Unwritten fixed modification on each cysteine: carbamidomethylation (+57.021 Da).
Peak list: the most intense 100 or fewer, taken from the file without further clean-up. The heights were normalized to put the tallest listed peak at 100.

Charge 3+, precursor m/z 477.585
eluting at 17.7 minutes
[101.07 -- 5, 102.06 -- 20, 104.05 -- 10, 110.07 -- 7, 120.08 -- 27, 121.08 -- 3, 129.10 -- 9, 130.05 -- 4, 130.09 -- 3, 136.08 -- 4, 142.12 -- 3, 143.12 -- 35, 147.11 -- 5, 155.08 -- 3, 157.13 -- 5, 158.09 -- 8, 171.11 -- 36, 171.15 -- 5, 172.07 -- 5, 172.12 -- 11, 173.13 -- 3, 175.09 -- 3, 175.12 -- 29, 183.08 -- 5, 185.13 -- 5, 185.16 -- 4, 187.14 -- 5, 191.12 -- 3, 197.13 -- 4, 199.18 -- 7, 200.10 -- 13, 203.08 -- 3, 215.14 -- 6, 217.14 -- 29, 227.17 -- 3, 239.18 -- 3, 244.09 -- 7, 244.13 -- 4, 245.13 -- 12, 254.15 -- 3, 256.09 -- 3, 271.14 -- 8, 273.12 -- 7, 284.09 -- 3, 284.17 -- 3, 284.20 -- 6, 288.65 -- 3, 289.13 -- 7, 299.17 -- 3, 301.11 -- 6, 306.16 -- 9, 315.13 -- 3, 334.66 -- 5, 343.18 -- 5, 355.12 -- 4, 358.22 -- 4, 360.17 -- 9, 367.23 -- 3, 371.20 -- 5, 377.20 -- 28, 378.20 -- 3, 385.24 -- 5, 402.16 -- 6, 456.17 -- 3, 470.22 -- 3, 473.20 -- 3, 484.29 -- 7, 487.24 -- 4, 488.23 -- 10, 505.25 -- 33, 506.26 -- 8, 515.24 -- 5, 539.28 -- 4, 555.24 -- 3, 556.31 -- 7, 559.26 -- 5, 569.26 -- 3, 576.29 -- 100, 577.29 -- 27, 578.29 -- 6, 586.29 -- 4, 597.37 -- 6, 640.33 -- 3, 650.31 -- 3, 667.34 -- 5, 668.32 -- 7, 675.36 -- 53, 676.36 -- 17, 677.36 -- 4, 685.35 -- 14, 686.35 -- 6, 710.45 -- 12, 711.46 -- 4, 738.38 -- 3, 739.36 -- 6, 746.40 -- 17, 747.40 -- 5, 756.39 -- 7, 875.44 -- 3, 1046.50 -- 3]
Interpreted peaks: 175.12 (y1), 306.16 (y2), 377.20 (y3), 505.25 (y4), 576.29 (y5), 288.65 (y5++), 675.36 (y6), 746.40 (y7), 875.44 (y8), 1046.50 (y10), 171.11 (b2), 284.20 (b3), 385.24 (b4), 556.31 (b6), 685.35 (b7), 756.39 (b8), 158.09 (y1-NH3), 289.13 (y2-NH3), 360.17 (y3-NH3), 487.24 (y4-H2O), 488.23 (y4-NH3), 559.26 (y5-NH3), 515.24 (y10-NH3++), 367.23 (b4-H2O), 539.28 (b6-NH3), 667.34 (b7-H2O), 668.32 (b7-NH3), 738.38 (b8-H2O), 739.36 (b8-NH3), 143.12 (a2), 157.13 (int(AL-CO)), 172.07 (int(GN)), 175.09 (int(AM-CO)), 185.13 (int(AL)), 187.14 (int(LT-CO)), 197.13 (int(LT-H2O)), 200.10 (int(AQ)), 203.08 (int(AM)), 215.14 (int(LT)), 244.09 (int(NE)), 271.14 (int(AQA)), 273.12 (int(TGN)), 299.17 (int(VAQ)), 301.11 (int(GNE)), 315.13 (int(NEA)), 402.16 (int(TGNE)), 101.07 (imm. Q), 102.06 (imm. E), 104.05 (imm. M), 172.12 (b2 isotope), 378.20 (y3 isotope), 506.26 (y4 isotope), 577.29 (y5 isotope), 578.29 (y5 2nd isotope), 676.36 (y6 isotope), 686.35 (b7 isotope), 747.40 (y7 isotope)
Possible identities:
  VALTGNEAVAQAMR 99%
Modified residues: none
Chemical formula: C59H103N19O20S
Calculated monoisotopic mass: 1429.7347 Da
Explained intensity: 74%
Protein: Pyruvate synthase subunit PorA (porA, F4LRY4)
Taxon: Tepidanaerobacter acetatoxydans
Observed mass: 1429.733 Da

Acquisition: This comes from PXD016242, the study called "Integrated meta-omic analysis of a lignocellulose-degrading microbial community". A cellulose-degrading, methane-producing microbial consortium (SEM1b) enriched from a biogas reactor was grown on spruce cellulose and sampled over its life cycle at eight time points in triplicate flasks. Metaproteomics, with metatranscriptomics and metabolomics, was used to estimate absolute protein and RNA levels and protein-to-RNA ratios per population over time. Experimental condition: organism: SEM1b microbial consortium (Ruminiclostridium thermocellum, Coprothermobacter proteolyticus, Methanothermobacter thermautotrophicus and others); material: cells from culture; medium: spruce cellulose medium; time: 18 h. Digestion of the proteins employed trypsin. Tandem mass spectra were obtained on Q Exactive by means of HCD fragmentation.